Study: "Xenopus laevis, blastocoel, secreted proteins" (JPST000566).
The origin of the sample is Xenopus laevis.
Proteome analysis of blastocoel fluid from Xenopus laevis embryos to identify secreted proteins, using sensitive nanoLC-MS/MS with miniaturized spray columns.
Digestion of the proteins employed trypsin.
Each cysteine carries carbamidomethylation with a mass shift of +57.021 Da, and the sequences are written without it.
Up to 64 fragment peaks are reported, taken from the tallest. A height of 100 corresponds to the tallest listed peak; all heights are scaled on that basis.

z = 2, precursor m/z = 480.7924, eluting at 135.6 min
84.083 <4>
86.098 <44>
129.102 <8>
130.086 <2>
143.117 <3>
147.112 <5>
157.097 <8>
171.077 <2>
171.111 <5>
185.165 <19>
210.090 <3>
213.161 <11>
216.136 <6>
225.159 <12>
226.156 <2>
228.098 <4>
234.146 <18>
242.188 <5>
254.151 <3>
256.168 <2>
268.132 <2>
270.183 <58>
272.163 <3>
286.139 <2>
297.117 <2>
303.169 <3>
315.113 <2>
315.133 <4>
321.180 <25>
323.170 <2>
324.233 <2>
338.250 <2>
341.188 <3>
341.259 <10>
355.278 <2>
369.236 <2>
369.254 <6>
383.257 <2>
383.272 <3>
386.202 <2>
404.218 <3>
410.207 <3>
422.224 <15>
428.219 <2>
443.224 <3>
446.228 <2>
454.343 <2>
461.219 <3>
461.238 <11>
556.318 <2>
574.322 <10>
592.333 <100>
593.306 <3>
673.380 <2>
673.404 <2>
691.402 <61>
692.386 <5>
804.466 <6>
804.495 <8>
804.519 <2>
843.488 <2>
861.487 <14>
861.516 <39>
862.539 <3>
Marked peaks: y6 592.333, y7 691.402, b3 270.183, imm. L/I 86.098, y9 861.516, y3 321.180, internal LV-CO 185.165, y2 234.146, y4 422.224, internal LV 213.161, y5-H2O 461.238, y6-H2O 574.322, a4 341.259, b2 157.097, a2 129.102, y8 804.495, b4 369.254, y2-H2O 216.136, y1 147.112, internal GL 171.111, a3 242.188, imm. K-NH3 84.083, internal LGT 272.163, internal GLVL 383.272, internal GL-CO 143.117, y3-H2O 303.169, y4-H2O 404.218, internal LGT-H2O 254.151, y7-H2O 673.380, y1-NH3 130.086, y9-H2O 843.488
Putative peptide: VGLVLGTSSK (confidence 99%)
PTMs: none | Molecular formula: C42H77N11O14 | Calculated monoisotopic mass: 959.5651 Da | Precursor error: +5.3 ppm | Matched intensity: 83% | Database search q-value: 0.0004 | Measured neutral mass: 959.570 Da